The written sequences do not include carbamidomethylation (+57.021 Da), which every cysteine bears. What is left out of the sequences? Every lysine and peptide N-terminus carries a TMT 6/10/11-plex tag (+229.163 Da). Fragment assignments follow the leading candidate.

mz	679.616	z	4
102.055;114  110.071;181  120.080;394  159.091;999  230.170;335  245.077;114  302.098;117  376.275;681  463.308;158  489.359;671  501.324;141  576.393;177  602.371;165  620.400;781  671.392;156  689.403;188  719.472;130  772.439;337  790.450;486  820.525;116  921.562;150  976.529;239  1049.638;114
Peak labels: 376.28 y1; 489.36 y2; 620.40 y3; 719.47 y4; 921.56 y6; 501.32 b3; 602.37 b4; 689.40 b5; 790.45 b6; 976.53 b7; 671.39 b5-H2O; 772.44 b6-H2O; 245.08 internal ED; 302.10 internal DEG; 102.06 Imm-E; 120.08 Imm-F; 159.09 Imm-W; 230.17 intact tag
First choice: LSATSTWLEDEGFGATTVMLK
P(correct): 0.99
Cleavages seen: 10 of 20
From protein: Hypoxia up-regulated protein 1 (Hyou1, Q63617)
Residues the ladder does not order: L1-A3, L8-A15

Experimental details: The sample comes from Rattus norvegicus. The sample: strain: INS-1E; material: cell lysate; medium: Krebs-Ringer bicarbonate HEPES buffer; extract: TiO2 phosphopeptide-enriched; multiplexed conditions: high glucose 16.7 mM and low glucose 2.5 mM at 5, 30 and 60 min. Proteins were digested with trypsin. Run on LTQ Orbitrap Elite.